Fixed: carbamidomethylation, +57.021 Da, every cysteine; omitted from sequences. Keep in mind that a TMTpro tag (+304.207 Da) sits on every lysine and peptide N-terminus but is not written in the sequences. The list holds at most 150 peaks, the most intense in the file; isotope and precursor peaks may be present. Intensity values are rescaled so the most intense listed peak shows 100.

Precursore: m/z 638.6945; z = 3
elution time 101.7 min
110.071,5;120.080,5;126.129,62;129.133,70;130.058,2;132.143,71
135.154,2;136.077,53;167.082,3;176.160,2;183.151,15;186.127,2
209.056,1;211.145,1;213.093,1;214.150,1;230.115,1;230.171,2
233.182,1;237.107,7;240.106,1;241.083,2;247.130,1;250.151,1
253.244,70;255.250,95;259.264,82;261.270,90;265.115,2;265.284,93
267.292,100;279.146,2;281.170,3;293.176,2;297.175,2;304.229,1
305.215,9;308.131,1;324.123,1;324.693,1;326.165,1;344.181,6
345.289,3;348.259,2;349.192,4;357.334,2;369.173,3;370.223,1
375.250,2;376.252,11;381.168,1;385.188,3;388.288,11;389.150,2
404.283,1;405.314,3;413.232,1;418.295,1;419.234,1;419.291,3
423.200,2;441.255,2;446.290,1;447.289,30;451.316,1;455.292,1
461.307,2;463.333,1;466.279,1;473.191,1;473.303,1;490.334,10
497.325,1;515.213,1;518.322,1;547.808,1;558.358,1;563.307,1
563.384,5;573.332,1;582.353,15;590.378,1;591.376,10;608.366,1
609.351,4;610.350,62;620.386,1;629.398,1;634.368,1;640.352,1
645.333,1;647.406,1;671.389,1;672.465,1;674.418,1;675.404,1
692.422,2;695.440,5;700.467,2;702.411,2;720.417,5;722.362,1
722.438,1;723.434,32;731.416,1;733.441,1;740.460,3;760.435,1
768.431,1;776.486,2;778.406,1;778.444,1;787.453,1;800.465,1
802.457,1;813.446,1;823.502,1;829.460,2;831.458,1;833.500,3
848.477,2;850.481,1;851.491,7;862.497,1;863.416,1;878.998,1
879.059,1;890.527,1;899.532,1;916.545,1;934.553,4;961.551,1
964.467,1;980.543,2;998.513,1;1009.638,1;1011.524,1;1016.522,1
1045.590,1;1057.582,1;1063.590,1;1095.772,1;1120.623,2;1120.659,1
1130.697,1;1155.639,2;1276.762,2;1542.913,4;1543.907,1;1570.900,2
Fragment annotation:
m/z 126.129: tag reporter
m/z 129.133: tag reporter
m/z 132.143: tag reporter
m/z 135.154: tag reporter
m/z 136.077: Imm-Y
m/z 247.130: y2
m/z 305.215: whole tag
m/z 326.165: y3-H2O
m/z 344.181: y3
m/z 348.259: a1
m/z 376.252: b1
m/z 419.291: a2
m/z 447.289: b2
m/z 582.353: a3
m/z 591.376: TGK internal
m/z 610.350: b3
m/z 695.440: a4
m/z 700.467: GKPL internal
m/z 720.417: ETGK internal
m/z 723.434: b4
m/z 776.486: y4
m/z 823.502: a5
m/z 833.500: y5
m/z 851.491: b5
m/z 916.545: y6-H2O
m/z 934.553: y6
m/z 980.543: b6
m/z 1045.590: y7-H2O
m/z 1063.590: y7
m/z 1542.913: a9
m/z 1543.907: a9 iso1
m/z 1570.900: b9
Candidate: AAYLQETGKPLD (confidence 0.99)
Modified residues: only the fixed ones; Elemental formula: C74[13C]14H142N16[15N]4O26; Calculated monoisotopic mass: 1913.0755 Da; Explained intensity: 40%; Cleavages seen: 10 of 11; Cleavage: one end was not made by the enzyme

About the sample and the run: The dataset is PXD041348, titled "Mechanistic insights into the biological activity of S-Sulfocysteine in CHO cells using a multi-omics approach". Taxon: Cricetulus griseus. Sample details: run type: fraction series; strain: CHO-K1 GS; material: cells; extract: tryptic peptides, high pH reversed-phase fraction; fraction: fraction 3. The peptides result from digestion with trypsin. Tandem mass spectra were obtained on timsTOF Pro.